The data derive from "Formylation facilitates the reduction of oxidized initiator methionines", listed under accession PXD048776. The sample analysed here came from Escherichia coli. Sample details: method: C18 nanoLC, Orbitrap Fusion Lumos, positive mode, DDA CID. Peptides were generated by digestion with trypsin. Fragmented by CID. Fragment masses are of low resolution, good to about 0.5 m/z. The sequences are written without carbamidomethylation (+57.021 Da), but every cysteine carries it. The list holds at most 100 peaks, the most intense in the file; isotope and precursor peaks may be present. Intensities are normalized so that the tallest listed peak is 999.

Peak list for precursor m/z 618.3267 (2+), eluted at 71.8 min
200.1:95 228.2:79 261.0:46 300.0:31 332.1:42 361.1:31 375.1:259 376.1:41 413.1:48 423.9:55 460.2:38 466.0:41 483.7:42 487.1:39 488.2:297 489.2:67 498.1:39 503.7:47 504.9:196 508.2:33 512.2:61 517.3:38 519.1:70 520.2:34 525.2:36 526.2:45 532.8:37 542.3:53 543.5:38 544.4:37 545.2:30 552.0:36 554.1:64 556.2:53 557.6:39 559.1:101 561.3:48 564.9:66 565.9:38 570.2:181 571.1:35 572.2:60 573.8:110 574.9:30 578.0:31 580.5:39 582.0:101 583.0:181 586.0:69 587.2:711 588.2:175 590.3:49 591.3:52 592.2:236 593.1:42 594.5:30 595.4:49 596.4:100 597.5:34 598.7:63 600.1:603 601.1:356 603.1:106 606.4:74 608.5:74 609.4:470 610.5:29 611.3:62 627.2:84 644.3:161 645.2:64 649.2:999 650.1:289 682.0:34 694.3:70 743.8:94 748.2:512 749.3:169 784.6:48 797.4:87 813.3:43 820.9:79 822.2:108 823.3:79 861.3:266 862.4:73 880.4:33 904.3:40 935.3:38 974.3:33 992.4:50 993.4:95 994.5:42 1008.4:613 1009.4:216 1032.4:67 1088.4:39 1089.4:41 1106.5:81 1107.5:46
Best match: NIFLVGP[Oxidation]M[Oxidation]GAGK
ID confidence: 90%
Modified residues: oxidation on P7 and oxidation on M8 | Chemical formula: C55H90N14O16S | Calculated monoisotopic mass: 1234.6380 Da | Error: +0.7 ppm | Intensity explained: 58% | Bond coverage: 8 of 11 | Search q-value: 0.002 | Protein match: Shikimate kinase 1 (aroK, P0A6D9) | Observed mass: 1234.639 Da | Residues the ladder does not order: N1-I2, P7-M8, G9-A10
Identified fragments: 332.1 y4, 592.2 y6, 649.2 y7, 748.2 y8, 861.3 y9, 1008.4 y10, 504.9 y10(2+), 228.2 b2, 375.1 b3, 488.2 b4, 587.2 b5, 644.3 b6, 904.3 b8, 1032.4 b10, 1089.4 b11, 570.2 b5-NH3, 627.2 b6-NH3, 200.1 a2, 460.2 a4, 609.4 precursor-H2O(2+), 376.1 b3 13C, 489.2 b4 13C, 571.1 b5-NH3 13C, 588.2 b5 13C, 593.1 y6 13C, 645.2 b6 13C, 650.1 y7 13C, 749.3 y8 13C, 862.4 y9 13C, 1009.4 y10 13C